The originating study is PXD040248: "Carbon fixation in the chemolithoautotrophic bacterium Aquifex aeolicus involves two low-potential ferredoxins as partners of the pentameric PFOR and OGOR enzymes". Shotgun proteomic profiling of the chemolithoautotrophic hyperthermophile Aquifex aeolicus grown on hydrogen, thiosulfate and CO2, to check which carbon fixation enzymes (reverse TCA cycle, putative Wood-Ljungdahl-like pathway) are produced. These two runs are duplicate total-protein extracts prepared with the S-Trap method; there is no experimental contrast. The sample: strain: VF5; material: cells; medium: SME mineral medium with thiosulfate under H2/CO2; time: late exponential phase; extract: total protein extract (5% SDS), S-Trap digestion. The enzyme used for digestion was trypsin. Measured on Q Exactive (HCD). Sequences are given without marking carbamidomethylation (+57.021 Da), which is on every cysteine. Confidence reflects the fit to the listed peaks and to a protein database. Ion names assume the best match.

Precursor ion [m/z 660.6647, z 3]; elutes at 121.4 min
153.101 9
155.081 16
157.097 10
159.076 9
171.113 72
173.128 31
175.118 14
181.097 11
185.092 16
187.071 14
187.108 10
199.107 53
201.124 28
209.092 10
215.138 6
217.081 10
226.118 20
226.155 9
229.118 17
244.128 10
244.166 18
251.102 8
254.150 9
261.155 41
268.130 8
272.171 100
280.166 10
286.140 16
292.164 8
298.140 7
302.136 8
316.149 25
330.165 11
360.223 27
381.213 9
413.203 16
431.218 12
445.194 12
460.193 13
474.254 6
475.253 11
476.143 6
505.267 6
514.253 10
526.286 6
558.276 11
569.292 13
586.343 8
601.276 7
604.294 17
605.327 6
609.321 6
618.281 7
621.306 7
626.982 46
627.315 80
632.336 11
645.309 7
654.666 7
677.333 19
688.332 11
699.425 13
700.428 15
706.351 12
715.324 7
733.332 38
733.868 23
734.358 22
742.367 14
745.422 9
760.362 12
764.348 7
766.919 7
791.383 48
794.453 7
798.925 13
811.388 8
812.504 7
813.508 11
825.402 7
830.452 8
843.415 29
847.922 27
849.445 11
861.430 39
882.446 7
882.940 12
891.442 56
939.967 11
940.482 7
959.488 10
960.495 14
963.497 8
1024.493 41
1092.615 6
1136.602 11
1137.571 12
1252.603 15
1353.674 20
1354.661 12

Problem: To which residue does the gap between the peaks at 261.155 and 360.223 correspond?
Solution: Peak-to-peak difference 99.068; matches valine (V), residue mass 99.068.

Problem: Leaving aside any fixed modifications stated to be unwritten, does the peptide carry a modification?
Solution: Negative.

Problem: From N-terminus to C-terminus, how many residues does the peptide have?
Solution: Peptide length = 17 residues.

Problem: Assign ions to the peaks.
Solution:
y2 +NK	261.155
y3 +V	360.223
y4 +D	475.253
y5 +E	604.294
y6 +E	733.332
y7 +K	861.430
y7(2+)	431.218
y8 +Y	1024.493
y9 +I	1137.571
y9(2+)	569.292
y10 +D	1252.603
y11(2+) +T	677.333
y12(2+) +L	733.868
y13(2+) +D	791.383
y14(2+) +L	847.922
y15(2+) +S	891.442
y16(2+) +P	939.967
y16(3+)	626.982
b2 +TP	199.107
b3 +S	286.140
b5 +LD	514.253
b8 +LTD	843.415
y2-NH3	244.128
y6-H2O	715.324
y15-H2O(2+)	882.446
b2-H2O	181.097
b3-H2O	268.130
b4-H2O	381.213
b6-H2O	609.321
b8-H2O	825.402
a2	171.113
precursor-H2O(3+)	654.666
int PS-CO	157.097
int SL-CO	173.128
int PS	185.092
int SL	201.124
int LT	215.138
int TD	217.081
int LD	229.118
int YK	292.164
int SLD-H2O	298.140
int SLD	316.149
int DLT	330.165
int PSLD	413.203
int DLTD	445.194
int PSLDL	526.286
y16(3+) 13C	627.315
y15-H2O(2+) 13C	882.940

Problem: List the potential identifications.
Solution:
1. TPSLDLTDIYKEEDVNK (almost certain, 99%)